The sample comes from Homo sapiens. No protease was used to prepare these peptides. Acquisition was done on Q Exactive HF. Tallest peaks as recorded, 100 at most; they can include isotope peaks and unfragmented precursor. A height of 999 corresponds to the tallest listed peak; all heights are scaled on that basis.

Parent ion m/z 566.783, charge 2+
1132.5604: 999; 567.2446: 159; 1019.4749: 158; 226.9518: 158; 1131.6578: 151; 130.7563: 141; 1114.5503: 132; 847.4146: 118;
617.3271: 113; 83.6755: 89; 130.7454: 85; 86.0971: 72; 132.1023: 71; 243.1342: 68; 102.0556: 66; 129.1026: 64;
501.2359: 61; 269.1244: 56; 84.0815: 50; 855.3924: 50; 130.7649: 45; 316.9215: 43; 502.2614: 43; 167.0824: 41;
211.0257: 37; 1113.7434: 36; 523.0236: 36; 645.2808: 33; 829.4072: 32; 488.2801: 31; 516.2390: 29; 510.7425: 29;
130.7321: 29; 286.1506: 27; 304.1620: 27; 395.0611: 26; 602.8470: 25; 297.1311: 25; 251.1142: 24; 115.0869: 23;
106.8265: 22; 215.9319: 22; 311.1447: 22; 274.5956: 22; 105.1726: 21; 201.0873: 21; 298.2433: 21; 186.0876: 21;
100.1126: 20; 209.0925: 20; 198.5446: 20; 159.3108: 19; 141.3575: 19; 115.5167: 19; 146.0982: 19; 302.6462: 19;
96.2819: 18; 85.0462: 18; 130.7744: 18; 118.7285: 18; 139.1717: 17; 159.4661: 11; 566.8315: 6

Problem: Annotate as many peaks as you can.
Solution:
mz,ion
132.1023,y1 +L
488.2801,y4 +RAE
617.3271,y5 +E
847.4146,y7 +TE
502.2614,y8++ +R
286.1506,b2 +ER
516.2390,b4 +TE
645.2808,b5 +E
501.2359,b8++ +RAE
243.1342,y2-H2O
829.4072,y7-H2O
269.1244,b2-NH3
855.3924,b7-NH3
102.0556,a1
1132.5604,p
86.0971,Imm-L/I

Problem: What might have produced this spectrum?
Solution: ERTEERAEL
Confidence: almost certain
Competing matches: nothing close